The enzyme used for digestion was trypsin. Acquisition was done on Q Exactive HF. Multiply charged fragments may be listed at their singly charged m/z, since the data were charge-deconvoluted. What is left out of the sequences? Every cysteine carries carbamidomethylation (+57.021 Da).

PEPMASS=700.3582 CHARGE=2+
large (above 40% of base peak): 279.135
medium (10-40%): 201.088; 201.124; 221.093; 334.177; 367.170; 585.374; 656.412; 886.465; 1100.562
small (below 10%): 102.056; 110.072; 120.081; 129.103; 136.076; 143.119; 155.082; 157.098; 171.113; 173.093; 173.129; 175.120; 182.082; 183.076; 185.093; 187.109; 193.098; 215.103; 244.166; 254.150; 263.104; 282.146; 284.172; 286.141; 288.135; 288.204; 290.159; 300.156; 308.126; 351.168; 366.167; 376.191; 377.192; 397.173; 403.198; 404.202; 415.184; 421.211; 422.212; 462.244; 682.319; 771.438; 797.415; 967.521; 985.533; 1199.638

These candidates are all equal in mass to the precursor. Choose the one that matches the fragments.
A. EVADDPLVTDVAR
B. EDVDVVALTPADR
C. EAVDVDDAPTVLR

Best fit: C

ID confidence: 99%
Peak assignments: 102.06 [a_1], 173.09 [a_2], 175.12 [y_1], 183.08 [b_2-H2O], 201.09 [b_2], 282.15 [b_3-H2O], 286.14 [int AVD], 288.20 [y_2], 300.16 [b_3], 397.17 [b_4-H2O], 415.18 [b_4], 585.37 [y_5], 656.41 [y_6], 771.44 [y_7], 886.47 [y_8], 967.52 [y_9-H2O], 985.53 [y_9], 1100.56 [y_10], 1199.64 [y_11]